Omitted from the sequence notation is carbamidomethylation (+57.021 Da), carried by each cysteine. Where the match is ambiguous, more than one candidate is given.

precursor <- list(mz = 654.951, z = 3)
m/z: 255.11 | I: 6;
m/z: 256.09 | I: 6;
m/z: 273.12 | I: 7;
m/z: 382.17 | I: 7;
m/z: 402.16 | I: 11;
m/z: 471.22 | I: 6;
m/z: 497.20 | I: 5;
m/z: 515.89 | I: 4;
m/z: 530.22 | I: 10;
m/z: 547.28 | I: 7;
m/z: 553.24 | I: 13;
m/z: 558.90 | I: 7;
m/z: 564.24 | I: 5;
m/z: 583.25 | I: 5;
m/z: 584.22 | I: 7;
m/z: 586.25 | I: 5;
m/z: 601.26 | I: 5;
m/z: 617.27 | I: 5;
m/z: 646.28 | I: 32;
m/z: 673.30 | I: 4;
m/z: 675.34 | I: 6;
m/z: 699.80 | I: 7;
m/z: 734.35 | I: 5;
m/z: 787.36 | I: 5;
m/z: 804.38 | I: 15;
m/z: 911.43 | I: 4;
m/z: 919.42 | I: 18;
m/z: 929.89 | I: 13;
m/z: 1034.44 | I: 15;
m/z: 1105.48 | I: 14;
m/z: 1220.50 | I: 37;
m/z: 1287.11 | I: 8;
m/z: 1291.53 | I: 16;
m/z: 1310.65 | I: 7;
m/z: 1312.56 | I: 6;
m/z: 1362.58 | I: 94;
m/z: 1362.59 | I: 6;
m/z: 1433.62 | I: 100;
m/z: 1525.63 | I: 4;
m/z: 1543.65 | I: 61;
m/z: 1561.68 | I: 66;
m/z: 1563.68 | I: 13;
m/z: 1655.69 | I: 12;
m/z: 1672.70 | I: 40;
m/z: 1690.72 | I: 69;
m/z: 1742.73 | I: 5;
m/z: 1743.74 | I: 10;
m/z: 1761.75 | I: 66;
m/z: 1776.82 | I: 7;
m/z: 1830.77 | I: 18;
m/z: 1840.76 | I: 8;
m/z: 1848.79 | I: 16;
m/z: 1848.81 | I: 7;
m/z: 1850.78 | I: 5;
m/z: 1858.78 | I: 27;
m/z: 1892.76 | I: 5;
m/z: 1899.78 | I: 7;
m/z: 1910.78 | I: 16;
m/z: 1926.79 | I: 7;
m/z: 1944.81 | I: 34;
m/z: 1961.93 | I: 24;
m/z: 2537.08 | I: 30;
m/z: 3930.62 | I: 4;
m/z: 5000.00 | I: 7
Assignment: NSAEQAAADADDEQERDK (99%)
PTMs: none
Monoisotopic mass: 1961.8199 Da
Explained intensity: 70%
Order not fixed by the main ion series: E15-K18
Labelled peaks:
m/z: 255.11 | I: 6 b3-H2O;
m/z: 256.09 | I: 6 b3-NH3;
m/z: 273.12 | I: 7 b3;
m/z: 382.17 | I: 7 n/a;
m/z: 402.16 | I: 11 b4;
m/z: 471.22 | I: 6 n/a;
m/z: 497.20 | I: 5 n/a;
m/z: 515.89 | I: 4 n/a;
m/z: 530.22 | I: 10 b5;
m/z: 547.28 | I: 7 y4;
m/z: 553.24 | I: 13 y9^2;
m/z: 558.90 | I: 7 n/a;
m/z: 564.24 | I: 5 y15^3;
m/z: 583.25 | I: 5 b6-H2O;
m/z: 584.22 | I: 7 n/a;
m/z: 586.25 | I: 5 n/a;
m/z: 601.26 | I: 5 b6;
m/z: 617.27 | I: 5 n/a;
m/z: 646.28 | I: 32 y11^2;
m/z: 673.30 | I: 4 n/a;
m/z: 675.34 | I: 6 y5;
m/z: 699.80 | I: 7 n/a;
m/z: 734.35 | I: 5 n/a;
m/z: 787.36 | I: 5 y6-NH3;
m/z: 804.38 | I: 15 y6;
m/z: 911.43 | I: 4 n/a;
m/z: 919.42 | I: 18 y7;
m/z: 929.89 | I: 13 n/a;
m/z: 1034.44 | I: 15 y8;
m/z: 1105.48 | I: 14 y9;
m/z: 1220.50 | I: 37 y10;
m/z: 1287.11 | I: 8 n/a;
m/z: 1291.53 | I: 16 y11;
m/z: 1310.65 | I: 7 n/a;
m/z: 1312.56 | I: 6 n/a;
m/z: 1362.58 | I: 94 y12;
m/z: 1362.59 | I: 6 n/a;
m/z: 1433.62 | I: 100 y13;
m/z: 1525.63 | I: 4 n/a;
m/z: 1543.65 | I: 61 y14-H2O;
m/z: 1561.68 | I: 66 y14;
m/z: 1563.68 | I: 13 n/a;
m/z: 1655.69 | I: 12 n/a;
m/z: 1672.70 | I: 40 y15-H2O;
m/z: 1690.72 | I: 69 y15;
m/z: 1742.73 | I: 5 n/a;
m/z: 1743.74 | I: 10 y16-H2O;
m/z: 1761.75 | I: 66 y16;
m/z: 1776.82 | I: 7 n/a;
m/z: 1830.77 | I: 18 y17-H2O;
m/z: 1840.76 | I: 8 n/a;
m/z: 1848.79 | I: 16 y17;
m/z: 1848.81 | I: 7 n/a;
m/z: 1850.78 | I: 5 n/a;
m/z: 1858.78 | I: 27 n/a;
m/z: 1892.76 | I: 5 n/a;
m/z: 1899.78 | I: 7 n/a;
m/z: 1910.78 | I: 16 n/a;
m/z: 1926.79 | I: 7 n/a;
m/z: 1944.81 | I: 34 n/a;
m/z: 1961.93 | I: 24 n/a;
m/z: 2537.08 | I: 30 n/a;
m/z: 3930.62 | I: 4 n/a;
m/z: 5000.00 | I: 7 n/a

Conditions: Organism(s): Adineta vaga. Experimental condition: material: whole animal soluble protein extract. The digesting enzyme was trypsin. Acquisition was done on timsTOF Pro.